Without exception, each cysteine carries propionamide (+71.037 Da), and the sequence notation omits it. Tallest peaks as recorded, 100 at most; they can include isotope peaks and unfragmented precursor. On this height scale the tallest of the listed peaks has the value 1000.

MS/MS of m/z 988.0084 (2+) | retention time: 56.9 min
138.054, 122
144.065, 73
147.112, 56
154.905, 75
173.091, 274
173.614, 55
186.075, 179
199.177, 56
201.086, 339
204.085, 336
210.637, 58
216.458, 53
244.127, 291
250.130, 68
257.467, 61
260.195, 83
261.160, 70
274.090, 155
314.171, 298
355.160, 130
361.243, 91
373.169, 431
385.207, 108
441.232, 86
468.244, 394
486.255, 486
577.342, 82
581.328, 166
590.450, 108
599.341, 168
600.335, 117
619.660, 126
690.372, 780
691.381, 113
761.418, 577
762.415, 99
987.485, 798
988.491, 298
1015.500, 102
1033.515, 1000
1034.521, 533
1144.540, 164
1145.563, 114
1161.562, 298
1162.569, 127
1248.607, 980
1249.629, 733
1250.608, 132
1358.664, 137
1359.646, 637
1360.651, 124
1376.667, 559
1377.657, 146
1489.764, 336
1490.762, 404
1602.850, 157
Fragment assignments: 147.112 is y1, 173.091 is b2, 201.086 is internal-AE, 244.127 is b3, 260.195 is y2, 314.171 is internal-AEL, 355.160 is b4-H2O, 361.243 is y3, 373.169 is b4, 385.207 is internal-AAEL, 468.244 is b5-H2O, 486.255 is b5, 581.328 is b6-H2O, 599.341 is b6, 690.372 is y7, 691.381 is y7 iso1, 761.418 is y8, 762.415 is y8 iso1, 1015.500 is y11-H2O, 1033.515 is y11, 1034.521 is y11 iso1, 1144.540 is y12-NH3, 1161.562 is y12, 1162.569 is y12 iso1, 1248.607 is y13, 1358.664 is y14-H2O, 1359.646 is y14-NH3, 1360.651 is y14-NH3 iso1, 1376.667 is y14, 1489.764 is y15, 1490.762 is y15 iso1, 1602.850 is y16
Likeliest peptide: TAAELLQSQGSQAGGSQTLK (0.99)
Mods: none
Precursor error: +0.2 ppm
Matched intensity: 72%
Bond coverage: 13 of 19
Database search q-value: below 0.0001
Observed mass: 1974.002 Da
Order not fixed by the main ion series: T1-A2, G10-Q12, G14-Q17

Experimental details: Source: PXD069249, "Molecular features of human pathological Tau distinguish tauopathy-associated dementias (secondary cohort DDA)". This sample is of Homo sapiens origin. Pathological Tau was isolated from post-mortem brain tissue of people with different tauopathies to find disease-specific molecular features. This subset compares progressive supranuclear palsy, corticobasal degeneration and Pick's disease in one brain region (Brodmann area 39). Recorded for this sample: material: brain tissue, Brodmann area 39; extract: sarkosyl-insoluble fraction; clinical group: corticobasal degeneration. enzyme=trypsin. Instrument used: Q Exactive HF. Fragmentation used: HCD.